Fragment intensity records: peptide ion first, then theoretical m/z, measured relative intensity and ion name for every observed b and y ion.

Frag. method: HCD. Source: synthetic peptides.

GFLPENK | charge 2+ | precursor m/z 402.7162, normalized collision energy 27
147.113/2 "y1"
205.097/37 "b2"
244.129/10 "y4^2+"
261.156/27 "y2"
300.671/8 "y5^2+"
318.181/4 "b3"
390.198/6 "y3"
487.251/100 "y4"
600.335/33 "y5"

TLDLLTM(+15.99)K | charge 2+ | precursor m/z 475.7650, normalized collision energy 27
147.113/2 "y1"
215.139/45 "b2"
294.148/10 "y2"
311.186/1 "y5^2+"
330.166/24 "b3"
368.699/1 "y6^2+"
395.196/21 "y3"
425.241/6 "y7^2+"
443.250/5 "b4"
508.280/19 "y4"
556.334/1 "b5"
621.364/19 "y5"
657.382/1 "b6"
736.391/100 "y6"
804.417/1 "b7"
849.475/5 "y7"

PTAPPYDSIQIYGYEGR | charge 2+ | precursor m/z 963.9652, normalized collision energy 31
175.119/5 "y1"
199.108/4 "b2"
232.140/6 "y2"
270.145/6 "b3"
361.183/2 "y3"
367.198/3 "b4"
581.268/10 "y5"
744.331/12 "y6"
780.870/4 "y13^2+"
829.396/100 "y14^2+"
857.415/8 "y7"
985.474/11 "y8"
1098.558/5 "y9"
1185.590/12 "y10"
1300.617/8 "y11"
1463.680/4 "y12"
1560.733/19 "y13"
1657.786/12 "y14"

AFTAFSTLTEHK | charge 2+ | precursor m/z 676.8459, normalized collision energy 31
147.113/15 "y1"
219.113/73 "b2"
284.172/40 "y2"
320.160/54 "b3"
391.198/13 "b4"
413.214/9 "y3"
481.751/26 "y8^2+"
514.262/26 "y4"
517.269/9 "y9^2+"
538.266/5 "b5"
567.793/21 "y10^2+"
627.346/25 "y5"
641.327/13 "y11^2+"
728.394/50 "y6"
815.426/99 "y7"
962.494/100 "y8"
1033.531/58 "y9"
1134.579/65 "y10"

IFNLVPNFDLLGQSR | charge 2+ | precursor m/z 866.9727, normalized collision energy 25
175.119/1 "y1"
261.160/2 "b2"
262.151/1 "y2"
375.203/18 "b3"
390.210/1 "y3"
447.231/2 "y4"
488.287/22 "b4"
573.799/3 "y10^2+"
587.355/21 "b5"
623.333/1 "y11^2+"
673.399/1 "y6"
684.408/1 "b6"
736.896/1 "y13^2+"
788.426/1 "y7"
810.431/1 "y14^2+"
935.495/1 "y8"
945.519/1 "b8"
1049.537/1 "y9"
1146.590/100 "y10"
1245.659/7 "y11"
1286.714/1 "b11"
1358.743/1 "y12"
1472.786/1 "y13"

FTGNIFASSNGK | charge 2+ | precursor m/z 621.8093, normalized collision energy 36
147.113/9 "y1"
204.134/23 "y2"
249.123/39 "b2"
306.145/9 "b3"
318.177/32 "y3"
405.209/38 "y4"
420.188/19 "b4"
492.241/61 "y5"
533.272/8 "b5"
563.278/76 "y6"
710.347/100 "y7"
823.431/18 "y8"
937.474/8 "y9"
994.495/34 "y10"
1095.543/10 "y11"

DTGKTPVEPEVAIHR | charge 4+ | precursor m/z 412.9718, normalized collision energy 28
175.119/24 "y1"
213.135/5 "y3^2+"
217.082/22 "b2"
248.653/7 "y4^2+"
274.492/31 "y7^3+"
298.187/11 "y5^2+"
300.653/13 "b6^2+"
312.178/32 "y2"
402.198/6 "b4"
411.235/100 "y7^2+"
425.262/30 "y3"
478.268/6 "y13^3+"
496.299/73 "y4"
503.246/20 "b5"
511.951/2 "y14^3+"
573.817/16 "y10^2+"
595.367/61 "y5"
600.299/10 "b6"
624.341/9 "y11^2+"
699.367/16 "b7"
724.410/29 "y6"
821.463/27 "y7"
828.410/3 "b8"
950.505/6 "y8"

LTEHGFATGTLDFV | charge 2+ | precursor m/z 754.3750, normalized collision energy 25
118.086/3 "y1"
215.139/5 "b2"
265.155/60 "y2"
380.182/9 "y3"
457.722/1 "b9^2+"
481.241/4 "b4"
493.266/4 "y4"
508.246/12 "b10^2+"
538.262/2 "b5"
564.788/5 "b11^2+"
594.313/2 "y5"
622.301/100 "b12^2+"
651.335/3 "y6"
685.330/12 "b6"
695.836/20 "b13^2+"
752.383/5 "y7"
756.367/26 "b7"
823.420/2 "y8"
857.415/14 "b8"
914.437/8 "b9"
970.488/1 "y9"
1015.484/22 "b10"
1027.510/1 "y10"
1128.568/21 "b11"
1243.595/83 "b12"
1293.611/1 "y12"
1390.664/4 "b13"

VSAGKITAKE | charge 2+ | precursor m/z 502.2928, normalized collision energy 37
148.060/45 "y1"
187.108/60 "b2"
276.155/68 "y2"
347.193/27 "y3"
373.724/21 "y7^2+"
409.243/24 "y8^2+"
448.240/61 "y4"
452.759/69 "y9^2+"
556.345/14 "b6"
561.324/51 "y5"
689.419/16 "y6"
728.430/24 "b8"
746.441/65 "y7"
817.478/68 "y8"
904.510/100 "y9"

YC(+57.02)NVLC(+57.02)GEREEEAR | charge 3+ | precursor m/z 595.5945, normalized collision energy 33
175.119/7 "y1"
246.156/20 "y2"
324.101/17 "b2"
375.199/3 "y3"
395.196/3 "y6^2+"
438.144/5 "b3"
459.717/1 "y7^2+"
488.228/7 "y8^2+"
504.241/2 "y4"
537.213/2 "b4"
568.243/19 "y9^2+"
624.786/41 "y10^2+"
633.284/1 "y5"
650.297/1 "b5"
674.320/22 "y11^2+"
731.341/100 "y12^2+"
789.385/1 "y6"
811.357/41 "y13^2+"
975.449/1 "y8"
1248.564/1 "y10"

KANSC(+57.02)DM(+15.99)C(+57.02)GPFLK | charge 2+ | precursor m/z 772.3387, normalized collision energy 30
147.113/80 "y1"
260.197/100 "y2"
504.318/37 "y4"
561.340/76 "y5"
676.272/66 "b6"
721.370/34 "y6"
1040.359/71 "b9"
1143.463/45 "y9"
1230.495/71 "y10"
1284.481/79 "b11"
1344.538/52 "y11"
1397.565/35 "b12"
1415.575/50 "y12"

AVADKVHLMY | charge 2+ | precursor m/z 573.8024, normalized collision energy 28
171.113/66 "b2"
182.081/14 "y1"
242.150/9 "b3"
313.122/39 "y2"
357.177/4 "b4"
361.203/22 "b7^2+"
417.745/65 "b8^2+"
426.206/4 "y3"
453.231/3 "y7^2+"
483.265/37 "b9^2+"
485.272/4 "b5"
488.750/38 "y8^2+"
538.284/19 "y9^2+"
563.265/16 "y4"
584.340/10 "b6"
662.333/6 "y5"
721.399/31 "b7"
790.428/11 "y6"
834.483/40 "b8"
905.455/23 "y7"
965.524/7 "b9"
976.492/100 "y8"
1075.560/3 "y9"

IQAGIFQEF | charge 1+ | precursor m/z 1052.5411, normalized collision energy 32
166.086/18 "y1"
242.150/100 "b2"
295.129/5 "y2"
313.187/18 "b3"
370.208/77 "b4"
423.187/8 "y3"
483.293/15 "b5"
570.256/5 "y4"
630.361/6 "b6"
758.420/2 "b7"
811.398/1 "y7"
887.462/1 "b8"

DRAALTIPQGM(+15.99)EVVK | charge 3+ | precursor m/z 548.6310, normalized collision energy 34
147.113/30 "y1"
173.128/1 "y3^2+"
246.181/8 "y2"
272.135/2 "b2"
314.674/5 "b6^2+"
343.172/1 "b3"
345.250/3 "y3"
371.216/1 "b7^2+"
403.707/1 "y7^2+"
414.210/7 "b4"
452.234/100 "y8^2+"
474.292/2 "y4"
508.776/1 "y9^2+"
512.283/1 "b10^2+"
527.294/13 "b5"
621.328/1 "y5"
628.341/63 "b6"
678.349/16 "y6"
741.425/33 "b7"
806.408/8 "y7"
903.460/27 "y8"